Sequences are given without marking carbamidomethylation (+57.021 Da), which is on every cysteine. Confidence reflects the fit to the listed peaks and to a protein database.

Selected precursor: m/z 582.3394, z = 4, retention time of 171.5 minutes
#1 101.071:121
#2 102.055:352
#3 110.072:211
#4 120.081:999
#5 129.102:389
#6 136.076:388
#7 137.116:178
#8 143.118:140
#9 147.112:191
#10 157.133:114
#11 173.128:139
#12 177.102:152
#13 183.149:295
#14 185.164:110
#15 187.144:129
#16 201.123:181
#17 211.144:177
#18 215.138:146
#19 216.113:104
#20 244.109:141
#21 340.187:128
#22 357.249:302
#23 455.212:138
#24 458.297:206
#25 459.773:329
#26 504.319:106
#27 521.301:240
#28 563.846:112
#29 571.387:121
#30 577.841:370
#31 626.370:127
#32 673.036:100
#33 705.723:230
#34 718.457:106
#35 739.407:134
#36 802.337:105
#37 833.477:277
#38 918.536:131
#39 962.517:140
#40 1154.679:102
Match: KLEKATQELIPIEDFITPLK
Confidence in the match: high
Mods: none; Monoisotopic mass: 2325.3195 Da; Error: +3.8 ppm; Matched intensity: 53%; Backbone bonds with an ion: 10 of 19; From protein: Large ribosomal subunit protein mL40 (MRPL40, Q9NQ50); Position in protein: 74-93; Taxon: Homo sapiens
Assignments: imm(F) at 120.081 | y1-H2O at 129.102 | b10++ at 577.841 | imm(E) at 102.055 | y3 at 357.249 | y7 at 833.477 | b9++ at 521.301 | y4 at 458.297 | y1 at 147.112 | y8 at 962.517 | internal-PIED at 455.212 | internal-PIE at 340.187 | b11++ at 626.370 | imm(Q) at 101.071 | y5 at 571.387 | y6 at 718.457 | b10 at 1154.679

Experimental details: The sample was taken from Homo sapiens. The study characterizes the proteome of organ-confined prostate tumors and adjacent non-malignant prostate tissue from formalin-fixed paraffin-embedded radical prostatectomy specimens. Each sample was spiked with a Super-SILAC reference and fractionated before LC-MS/MS; this part holds a subset of the tumor and non-malignant samples. Sample conditions: material: prostate tissue (FFPE radical prostatectomy); extract: whole cell protein extract, SAX fractionated; method: Super-SILAC spike-in reference, Q Exactive. For digestion, trypsin was used. Fragmentation method: HCD.